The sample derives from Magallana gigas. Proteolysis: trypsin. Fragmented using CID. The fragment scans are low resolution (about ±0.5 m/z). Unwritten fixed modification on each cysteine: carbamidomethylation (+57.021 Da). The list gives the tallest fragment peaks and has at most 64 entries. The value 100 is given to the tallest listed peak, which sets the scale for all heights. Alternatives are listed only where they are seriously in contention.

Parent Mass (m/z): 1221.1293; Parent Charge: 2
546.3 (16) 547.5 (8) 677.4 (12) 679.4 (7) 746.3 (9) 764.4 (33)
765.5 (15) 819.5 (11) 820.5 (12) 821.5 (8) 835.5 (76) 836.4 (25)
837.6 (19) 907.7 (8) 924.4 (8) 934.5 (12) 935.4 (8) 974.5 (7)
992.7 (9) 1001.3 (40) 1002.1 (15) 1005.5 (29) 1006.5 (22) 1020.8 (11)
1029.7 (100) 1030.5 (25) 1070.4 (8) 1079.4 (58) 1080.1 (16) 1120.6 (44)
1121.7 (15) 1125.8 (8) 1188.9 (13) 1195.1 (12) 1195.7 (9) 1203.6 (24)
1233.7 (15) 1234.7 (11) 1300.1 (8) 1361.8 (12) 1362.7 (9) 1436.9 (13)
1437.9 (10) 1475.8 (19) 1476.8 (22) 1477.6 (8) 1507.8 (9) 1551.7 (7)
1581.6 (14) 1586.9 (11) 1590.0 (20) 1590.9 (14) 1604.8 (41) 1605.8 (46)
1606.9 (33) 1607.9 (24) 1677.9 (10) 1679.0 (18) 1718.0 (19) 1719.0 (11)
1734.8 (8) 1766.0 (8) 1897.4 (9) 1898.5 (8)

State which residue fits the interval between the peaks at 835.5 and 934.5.
The match is valine (V): gap 99.0, residue mass 99.1.

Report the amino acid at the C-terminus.
It is lysine (K).

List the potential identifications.
ANVVGPWIENQLDAVASMGIQTK
Estimated probability: 99%
Other candidates: -

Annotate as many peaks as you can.
546.3 (y(5)); 677.4 (y(6) +M); 764.4 (y(7) +S); 835.5 (y(8) +A); 934.5 (y(9) +V); 1005.5 (y(10) +A); 1120.6 (y(11) +D); 1233.7 (y(12) +L); 1361.8 (y(13) +Q); 1475.8 (y(14) +N); 1604.8 (y(15) +E); 1718.0 (y(16) +I); 1001.3 (y(18)²⁺ +PW); 1029.7 (y(19)²⁺ +G); 1079.4 (y(20)²⁺ +V); 1436.9 (b(13)); 1507.8 (b(14) +A); 1677.9 (b(16) +VA); 1586.9 (y(15)-H2O); 819.5 (b(8)-H2O); 820.5 (b(8)-NH3); 547.5 (y(5)+i); 765.5 (y(7)+i); 821.5 (b(8)-NH3+i); 836.4 (y(8)+i); 935.4 (y(9)+i); 1006.5 (y(10)+i); 1121.7 (y(11)+i); 1234.7 (y(12)+i); 1362.7 (y(13)+i); 1437.9 (b(13)+i); 1605.8 (y(15)+i); 1719.0 (y(16)+i)

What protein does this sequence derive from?
Alpha-actinin, sarcomeric (CGI_10003110, K1RH58), residues 627 to 649.

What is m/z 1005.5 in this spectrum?
What appears at m/z 1005.5 is y(10), namely the last 10 residues (AVASMGIQTK), charge 1+.

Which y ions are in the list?
y5, y6, y7, y8, y9, y10, y11, y12, y13, y14, y15, y16, y18, y19 and y20.